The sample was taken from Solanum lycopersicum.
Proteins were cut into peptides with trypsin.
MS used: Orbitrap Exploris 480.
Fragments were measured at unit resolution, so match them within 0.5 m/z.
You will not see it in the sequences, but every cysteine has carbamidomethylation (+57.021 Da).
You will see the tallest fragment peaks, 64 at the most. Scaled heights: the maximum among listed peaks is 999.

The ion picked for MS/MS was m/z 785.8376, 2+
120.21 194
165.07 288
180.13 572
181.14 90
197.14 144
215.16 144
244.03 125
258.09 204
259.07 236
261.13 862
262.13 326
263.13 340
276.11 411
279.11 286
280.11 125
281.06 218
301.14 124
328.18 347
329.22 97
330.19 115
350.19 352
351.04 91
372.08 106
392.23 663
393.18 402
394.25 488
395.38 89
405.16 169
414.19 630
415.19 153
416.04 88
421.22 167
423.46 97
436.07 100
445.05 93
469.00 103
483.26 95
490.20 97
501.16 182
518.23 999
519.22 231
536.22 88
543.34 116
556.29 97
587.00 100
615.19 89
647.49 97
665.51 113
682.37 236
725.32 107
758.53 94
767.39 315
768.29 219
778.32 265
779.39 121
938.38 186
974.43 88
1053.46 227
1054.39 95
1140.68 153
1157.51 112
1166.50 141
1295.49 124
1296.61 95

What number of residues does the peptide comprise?
Number of residues: 12.

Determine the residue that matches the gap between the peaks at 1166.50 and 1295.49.
The gap equals 128.99 and corresponds to glutamate (E), which has a residue mass of 129.04.

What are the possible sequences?
FQEIDCPYPCNK (99%)

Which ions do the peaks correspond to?
y2 +NK 261.13
y3 +C 421.22
y6 +PYP 778.32
y7 +C 938.38
y9 +ID 1166.50
y10 +E 1295.49
b2 +FQ 276.11
b3 +E 405.16
b2-H2O 258.09
b2-NH3 259.07
b5-H2O 615.19
a4 490.20
y4-NH3 or b4-NH3 501.16
y4 or b4 518.23
b8 or y8 1053.46
y6 iso1 779.39
y10 iso1 1296.61

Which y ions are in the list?
y2, y3, y6, y7, y9 and y10.

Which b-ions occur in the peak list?
b2 and b3.

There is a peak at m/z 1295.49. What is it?
The ion at m/z 1295.49 is y10, corresponding to the last 10 residues (EIDCPYPCNK), charge 1+.